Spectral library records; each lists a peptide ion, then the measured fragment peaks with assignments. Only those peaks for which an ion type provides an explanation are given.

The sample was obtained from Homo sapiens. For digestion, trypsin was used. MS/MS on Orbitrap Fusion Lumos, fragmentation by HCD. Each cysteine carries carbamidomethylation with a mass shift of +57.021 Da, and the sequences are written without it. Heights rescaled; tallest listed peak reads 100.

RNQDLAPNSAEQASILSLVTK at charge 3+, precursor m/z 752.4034
201.123/3 [internal SI]
212.103/9 [internal PN]
240.098/3 [internal EQ-H2O]
248.160/8 [y2]
258.108/3 [internal EQ]
281.124/8 [internal PNS-H2O]
299.135/7 [internal PNS]
347.229/6 [y3]
460.312/4 [y4]
489.741/7 [b9-H2O++]
498.746/7 [b9++]
499.214/7 [internal PNSAE]
514.236/10 [b4]
521.318/5 [y10-H2O++]
525.259/3 [b10-H2O++]
534.265/3 [b10++]
547.345/16 [y5]
598.786/4 [b11++]
627.271/6 [internal PNSAEQ]
627.321/16 [b5]
660.429/21 [y6]
670.363/9 [a6]
689.826/3 [b13-NH3++]
698.357/100 [b6]
732.846/3 [b14-H2O++]
733.344/3 [b14-H2O++ isotope]
770.920/4 [y15-NH3++]
773.513/10 [y7]
779.426/7 [y15++]
779.928/10 [y15++ isotope]
860.544/35 [y8]
909.452/10 [b8]
931.581/29 [y9]
978.474/5 [b9-H2O]
996.484/8 [b9]
1039.525/4 [a10]
1042.615/7 [y10-NH3]
1050.491/3 [b10-NH3]
1059.639/18 [y10]
1067.522/13 [b10]
1168.568/3 [a11]
1171.666/3 [y11-NH3]
1188.681/16 [y11]
1196.564/14 [b11]
1259.720/4 [y12]
1346.751/4 [y13]
Certainty: 99%